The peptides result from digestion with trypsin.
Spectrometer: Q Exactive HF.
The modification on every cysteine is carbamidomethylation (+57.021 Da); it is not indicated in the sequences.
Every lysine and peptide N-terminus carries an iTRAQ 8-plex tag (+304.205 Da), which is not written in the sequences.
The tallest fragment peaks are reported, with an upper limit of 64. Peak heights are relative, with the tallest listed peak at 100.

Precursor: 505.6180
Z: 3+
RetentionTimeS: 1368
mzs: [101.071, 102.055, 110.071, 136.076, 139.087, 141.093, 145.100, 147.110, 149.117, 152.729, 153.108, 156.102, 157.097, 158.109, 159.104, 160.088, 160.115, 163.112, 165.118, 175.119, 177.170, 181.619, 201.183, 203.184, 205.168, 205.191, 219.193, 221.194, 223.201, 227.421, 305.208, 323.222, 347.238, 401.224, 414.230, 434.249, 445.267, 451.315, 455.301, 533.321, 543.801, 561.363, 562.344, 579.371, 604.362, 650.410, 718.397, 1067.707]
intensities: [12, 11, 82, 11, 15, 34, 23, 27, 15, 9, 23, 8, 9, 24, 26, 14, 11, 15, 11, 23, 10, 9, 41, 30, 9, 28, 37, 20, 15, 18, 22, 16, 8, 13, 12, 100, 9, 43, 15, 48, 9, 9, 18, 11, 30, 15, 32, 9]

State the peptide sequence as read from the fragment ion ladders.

The precursor ion (m/z 505.6180, charge 3+) has a neutral mass of 1513.832 Da.

y-ion series, C-terminus onward, starting at 19.018 (water plus a proton):
y1 451.315: +432.297 = K(+304.21)
y2 579.371: +128.056 = Q
y3 650.410: +71.039 = A
Difference between MH+ and the last y ion: 864.43 = a stretch of undetermined residues

b series, N-terminal end first, starting from the mass of a proton (1.007):
b1 434.249: +433.242 = E with the terminal +304.21
b2 533.321: +99.072 = V
b3 604.362: +71.041 = A
b4 718.397: +114.035 = N

The complement of y 650.410 lies 147.04 from b 718.397: M(+15.99)

The match is EVANM[Oxidation]AQK (calculated mass 1513.838 Da).

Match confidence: confident
Peak assignments: imm(Q) 101.071; imm(E) 102.055; cleaved tag 305.208; b1 434.249; y1 451.315; b2 533.321; y2-H2O 561.363; y2-NH3 562.344; y2 579.371; b3 604.362; y3 650.410; b4 718.397